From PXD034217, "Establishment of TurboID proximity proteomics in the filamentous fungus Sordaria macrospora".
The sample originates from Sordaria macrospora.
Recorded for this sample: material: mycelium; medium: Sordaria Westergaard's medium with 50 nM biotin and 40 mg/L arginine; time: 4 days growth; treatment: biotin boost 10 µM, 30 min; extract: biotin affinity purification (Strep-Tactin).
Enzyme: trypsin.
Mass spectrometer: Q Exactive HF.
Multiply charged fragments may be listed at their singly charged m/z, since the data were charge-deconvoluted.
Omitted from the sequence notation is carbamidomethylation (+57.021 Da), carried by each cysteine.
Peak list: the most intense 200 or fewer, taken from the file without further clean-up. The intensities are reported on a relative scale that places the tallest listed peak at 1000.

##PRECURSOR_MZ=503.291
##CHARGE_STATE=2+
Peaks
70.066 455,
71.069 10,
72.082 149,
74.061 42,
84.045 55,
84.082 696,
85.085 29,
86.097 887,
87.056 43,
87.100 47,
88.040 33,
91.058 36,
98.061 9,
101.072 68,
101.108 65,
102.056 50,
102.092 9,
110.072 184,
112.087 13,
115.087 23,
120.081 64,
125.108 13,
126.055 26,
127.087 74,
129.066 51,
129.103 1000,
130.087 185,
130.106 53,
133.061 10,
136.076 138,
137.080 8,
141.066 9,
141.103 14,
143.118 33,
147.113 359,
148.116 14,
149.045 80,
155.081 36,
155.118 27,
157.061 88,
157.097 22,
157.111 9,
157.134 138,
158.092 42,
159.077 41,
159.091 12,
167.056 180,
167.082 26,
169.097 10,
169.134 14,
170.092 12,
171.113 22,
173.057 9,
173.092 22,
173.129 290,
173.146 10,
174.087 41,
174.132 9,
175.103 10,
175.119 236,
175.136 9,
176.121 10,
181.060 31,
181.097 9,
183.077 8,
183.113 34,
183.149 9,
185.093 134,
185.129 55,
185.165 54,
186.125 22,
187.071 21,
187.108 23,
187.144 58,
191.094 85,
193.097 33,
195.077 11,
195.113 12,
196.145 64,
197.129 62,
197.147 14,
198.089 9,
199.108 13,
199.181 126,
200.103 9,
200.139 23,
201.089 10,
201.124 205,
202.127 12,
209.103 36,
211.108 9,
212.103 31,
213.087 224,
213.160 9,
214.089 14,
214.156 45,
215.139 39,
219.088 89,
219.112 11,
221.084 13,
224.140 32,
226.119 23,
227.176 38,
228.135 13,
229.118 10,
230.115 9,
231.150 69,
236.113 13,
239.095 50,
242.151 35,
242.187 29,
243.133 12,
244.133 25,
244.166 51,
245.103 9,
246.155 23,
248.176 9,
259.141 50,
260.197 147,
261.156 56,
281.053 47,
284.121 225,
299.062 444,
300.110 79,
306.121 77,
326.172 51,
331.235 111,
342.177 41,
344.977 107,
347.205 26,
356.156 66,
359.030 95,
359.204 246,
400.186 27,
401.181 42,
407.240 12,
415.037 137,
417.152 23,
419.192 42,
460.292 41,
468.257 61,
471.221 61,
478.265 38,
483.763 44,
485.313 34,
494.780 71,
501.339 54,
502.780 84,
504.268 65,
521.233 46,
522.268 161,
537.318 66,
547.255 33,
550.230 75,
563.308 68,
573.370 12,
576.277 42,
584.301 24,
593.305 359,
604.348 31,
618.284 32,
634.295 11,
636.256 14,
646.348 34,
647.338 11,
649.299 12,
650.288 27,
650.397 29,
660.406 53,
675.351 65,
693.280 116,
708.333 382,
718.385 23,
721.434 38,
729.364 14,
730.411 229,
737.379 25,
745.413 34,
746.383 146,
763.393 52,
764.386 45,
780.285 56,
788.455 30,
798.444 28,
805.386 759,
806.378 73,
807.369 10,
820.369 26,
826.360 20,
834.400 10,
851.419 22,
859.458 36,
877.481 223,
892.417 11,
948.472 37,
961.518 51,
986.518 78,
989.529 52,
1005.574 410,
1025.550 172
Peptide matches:
1. KFGGDAVAIK, 99%
Monoisotopic mass: 1004.5655 Da
Intensity explained: 34%
Cleavages seen: 7 of 9
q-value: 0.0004
Observed mass: 1004.567 Da
Residues whose order the peaks leave open: G3-D5
Peak identities:
mz,ion
147.113,y1
260.197,y2
331.235,y3
501.339,y5
730.411,y8
877.481,y9
576.277,b6
675.351,b7
746.383,b8
859.458,b9
129.103,y1-H2O
130.087,y1-NH3
242.187,y2-H2O
259.141,b2-NH3
729.364,b8-NH3
101.108,a1
248.176,a2
718.385,a8
494.780,precursor-NH3++
1005.574,precursor
242.151,internal-AVA
72.082,immonium V
84.082,immonium K-NH3
86.097,immonium L/I
88.040,immonium D
120.081,immonium F
85.085,immonium K-NH3 isotope
87.100,immonium L/I isotope
130.106,y1-H2O isotope
148.116,y1 isotope